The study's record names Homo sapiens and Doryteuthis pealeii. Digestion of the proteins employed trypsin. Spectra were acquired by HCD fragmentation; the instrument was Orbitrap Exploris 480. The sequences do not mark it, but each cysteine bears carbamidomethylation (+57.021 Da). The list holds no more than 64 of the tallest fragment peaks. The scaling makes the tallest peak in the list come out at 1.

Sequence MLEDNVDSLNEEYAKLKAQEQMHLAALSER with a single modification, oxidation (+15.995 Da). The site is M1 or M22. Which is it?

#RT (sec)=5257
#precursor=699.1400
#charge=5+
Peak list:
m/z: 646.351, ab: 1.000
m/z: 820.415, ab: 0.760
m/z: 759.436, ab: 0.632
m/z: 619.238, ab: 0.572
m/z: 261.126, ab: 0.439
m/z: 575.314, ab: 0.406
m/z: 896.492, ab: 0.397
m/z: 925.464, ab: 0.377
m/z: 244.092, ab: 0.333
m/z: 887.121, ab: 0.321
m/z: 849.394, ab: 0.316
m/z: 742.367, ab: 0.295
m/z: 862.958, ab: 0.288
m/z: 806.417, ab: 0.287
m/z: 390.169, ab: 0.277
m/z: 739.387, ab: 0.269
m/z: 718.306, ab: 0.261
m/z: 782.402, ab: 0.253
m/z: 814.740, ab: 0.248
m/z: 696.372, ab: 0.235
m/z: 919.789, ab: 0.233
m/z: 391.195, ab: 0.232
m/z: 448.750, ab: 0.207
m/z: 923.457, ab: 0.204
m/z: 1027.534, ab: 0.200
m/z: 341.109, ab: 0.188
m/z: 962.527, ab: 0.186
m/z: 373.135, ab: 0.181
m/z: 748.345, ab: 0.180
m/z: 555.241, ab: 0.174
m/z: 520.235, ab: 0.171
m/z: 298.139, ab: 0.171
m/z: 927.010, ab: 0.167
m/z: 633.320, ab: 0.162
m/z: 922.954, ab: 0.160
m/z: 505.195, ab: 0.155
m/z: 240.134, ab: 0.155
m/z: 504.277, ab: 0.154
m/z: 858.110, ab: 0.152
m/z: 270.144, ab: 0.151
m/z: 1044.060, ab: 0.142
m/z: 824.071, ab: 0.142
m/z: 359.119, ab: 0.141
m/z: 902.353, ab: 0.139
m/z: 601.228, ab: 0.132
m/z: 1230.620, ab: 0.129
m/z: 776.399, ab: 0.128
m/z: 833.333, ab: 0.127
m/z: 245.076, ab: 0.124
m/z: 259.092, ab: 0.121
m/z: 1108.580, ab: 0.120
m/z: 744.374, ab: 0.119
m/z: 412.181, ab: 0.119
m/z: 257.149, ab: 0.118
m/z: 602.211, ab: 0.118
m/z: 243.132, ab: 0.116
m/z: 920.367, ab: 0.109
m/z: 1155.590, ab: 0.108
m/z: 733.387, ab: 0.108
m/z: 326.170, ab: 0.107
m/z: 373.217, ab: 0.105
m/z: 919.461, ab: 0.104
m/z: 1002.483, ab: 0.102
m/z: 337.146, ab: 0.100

Judged by b2 at 261.126, b5 at 619.238 and y21^3 at 820.415, the fit is to M1 and not to M22. The residue carrying it is M1: M[Oxidation]LEDNVDSLNEEYAKLKAQEQMHLAALSER.

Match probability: 0.99
Peaks accounted for: 391.195 -> y3; 504.277 -> y4; 575.314 -> y5; 646.351 -> y6; 759.436 -> y7; 896.492 -> y8; 448.750 -> y8^2; 1027.534 -> y9; 1155.590 -> y10; 742.367 -> y13^2; 806.417 -> y14^2; 862.958 -> y15^2; 927.010 -> y16^2; 962.527 -> y17^2; 1044.060 -> y18^2; 696.372 -> y18^3; 1108.580 -> y19^2; 739.387 -> y19^3; 782.402 -> y20^3; 820.415 -> y21^3; 858.110 -> y22^3; 887.121 -> y23^3; 925.464 -> y24^3; 261.126 -> b2; 390.169 -> b3; 505.195 -> b4; 619.238 -> b5; 718.306 -> b6; 833.333 -> b7; 920.367 -> b8; 326.170 -> b3-CH4SO; 555.241 -> b5-CH4SO; 601.228 -> b5-H2O; 602.211 -> b5-NH3; 902.353 -> b8-H2O; 243.132 -> internal LE; 244.092 -> internal NE; 245.076 -> internal ED; 259.092 -> internal EE; 341.109 -> internal EDN-H2O; 359.119 -> internal EDN; 373.135 -> internal NEE